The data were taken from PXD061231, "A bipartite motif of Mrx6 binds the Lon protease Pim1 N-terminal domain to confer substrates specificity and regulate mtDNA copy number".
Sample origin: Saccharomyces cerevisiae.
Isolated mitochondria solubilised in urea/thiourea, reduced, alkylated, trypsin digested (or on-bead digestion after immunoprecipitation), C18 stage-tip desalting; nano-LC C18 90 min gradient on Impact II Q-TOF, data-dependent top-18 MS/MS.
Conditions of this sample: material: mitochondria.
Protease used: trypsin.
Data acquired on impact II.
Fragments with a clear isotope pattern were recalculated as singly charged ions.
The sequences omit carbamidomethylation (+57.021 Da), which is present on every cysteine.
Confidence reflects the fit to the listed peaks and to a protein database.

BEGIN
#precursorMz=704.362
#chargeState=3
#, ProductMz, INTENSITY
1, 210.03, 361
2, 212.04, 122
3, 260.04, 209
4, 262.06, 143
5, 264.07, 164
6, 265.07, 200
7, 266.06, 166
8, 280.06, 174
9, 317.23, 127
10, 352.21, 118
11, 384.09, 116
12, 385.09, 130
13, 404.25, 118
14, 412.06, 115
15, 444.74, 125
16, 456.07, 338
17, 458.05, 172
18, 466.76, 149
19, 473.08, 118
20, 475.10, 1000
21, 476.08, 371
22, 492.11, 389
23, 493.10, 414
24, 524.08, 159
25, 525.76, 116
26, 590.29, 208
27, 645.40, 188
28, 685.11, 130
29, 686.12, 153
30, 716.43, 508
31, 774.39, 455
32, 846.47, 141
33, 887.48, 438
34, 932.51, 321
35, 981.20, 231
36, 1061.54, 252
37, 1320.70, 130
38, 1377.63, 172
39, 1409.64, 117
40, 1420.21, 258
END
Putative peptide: NKGQQFALYESEAQLSVAK, probability 90%
Mods: none
Formula: C93H147N25O31
Monoisotopic mass: 2110.0695 Da
Intensity explained: 31%
Protein match: Small ribosomal subunit protein uS17m (MRPS17, Q03246)
Precursor neutral mass: 2110.064 Da
Ions assigned:
716.43 y7
774.39 b7
887.48 b8
932.51 y9
1061.54 y10
590.29 b10^2+
645.40 y6
1377.63 b12-H2O
466.76 y9^2+
404.25 y4
525.76 b9^2+